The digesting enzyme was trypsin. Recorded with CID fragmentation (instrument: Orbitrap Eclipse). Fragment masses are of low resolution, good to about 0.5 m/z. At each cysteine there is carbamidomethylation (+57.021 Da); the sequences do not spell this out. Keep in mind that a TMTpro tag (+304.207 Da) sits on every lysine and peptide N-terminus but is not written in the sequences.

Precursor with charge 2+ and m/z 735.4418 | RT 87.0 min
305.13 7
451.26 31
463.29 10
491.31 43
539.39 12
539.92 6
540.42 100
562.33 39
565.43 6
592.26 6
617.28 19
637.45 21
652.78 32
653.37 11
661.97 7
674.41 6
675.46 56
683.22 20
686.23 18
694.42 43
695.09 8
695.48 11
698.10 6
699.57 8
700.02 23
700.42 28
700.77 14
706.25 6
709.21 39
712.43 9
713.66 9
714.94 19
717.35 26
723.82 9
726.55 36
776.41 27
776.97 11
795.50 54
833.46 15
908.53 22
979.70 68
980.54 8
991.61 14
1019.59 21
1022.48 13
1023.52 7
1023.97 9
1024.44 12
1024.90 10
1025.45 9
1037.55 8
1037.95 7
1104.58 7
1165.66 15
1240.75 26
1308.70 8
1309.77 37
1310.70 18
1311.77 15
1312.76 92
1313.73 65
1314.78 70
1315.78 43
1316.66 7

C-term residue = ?
Residue: lysine (K).

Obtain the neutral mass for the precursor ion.
The neutral mass is 1468.869 Da, from (m/z − 1.00728) × 2.

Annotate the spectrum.
451.26 [y1+ +K], 637.45 [y2+ +W], 694.42 [y3+ +G], 795.50 [y4+ +T], 908.53 [y5+ +L], 979.70 [y6+ +A], 491.31 [b1+ +W], 562.33 [b2+ +A], 675.46 [b3+ +L], 776.41 [b4+ +T], 833.46 [b5+ +G], 1019.59 [b6+ +W], 463.29 [a1+], 991.61 [a6+], 726.55 [precursor-H2O++], 980.54 [y6+ isotope]

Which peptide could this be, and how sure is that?
WALTGWK, very strong, 99%

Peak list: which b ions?
b1, b2, b3, b4, b5 and b6.

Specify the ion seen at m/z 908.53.
The peak at m/z 908.53 belongs to y5+, i.e. the last 5 residues (LTGWK), charge 1+.

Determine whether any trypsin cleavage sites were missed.
Zero missed sites.

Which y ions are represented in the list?
y1, y2, y3, y4, y5 and y6.